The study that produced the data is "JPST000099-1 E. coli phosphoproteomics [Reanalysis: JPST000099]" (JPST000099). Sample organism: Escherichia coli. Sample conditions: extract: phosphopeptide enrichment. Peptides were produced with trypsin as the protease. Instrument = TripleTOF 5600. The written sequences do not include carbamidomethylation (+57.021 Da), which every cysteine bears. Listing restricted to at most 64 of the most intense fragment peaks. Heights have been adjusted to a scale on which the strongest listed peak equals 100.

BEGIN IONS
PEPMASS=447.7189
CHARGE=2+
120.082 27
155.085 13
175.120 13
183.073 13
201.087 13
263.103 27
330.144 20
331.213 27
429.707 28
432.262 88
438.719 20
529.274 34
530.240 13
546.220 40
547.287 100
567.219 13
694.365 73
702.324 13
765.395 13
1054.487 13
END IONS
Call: EAFDTGVR 0.99
Modified residues: none; Molecular formula: C38H59N11O14; Monoisotopic mass: 893.4243 Da; Intensity explained: 84%; Cleavages seen: 6 of 7; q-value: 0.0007; From protein: Tryptophanase (tnaA, Q8XB34); Position in protein: 157-164; Residues the ladder does not order: G6-V7
Fragment matches: immonium F 120.082, y1 175.120, b2 201.087, int. FD 263.103, b3-H2O 330.144, y3 331.213, y4 432.262, precursor-H2O++ 438.719, y5-H2O 529.274, b5-H2O 546.220, y5 547.287, y6 694.365, b7-H2O 702.324, y7 765.395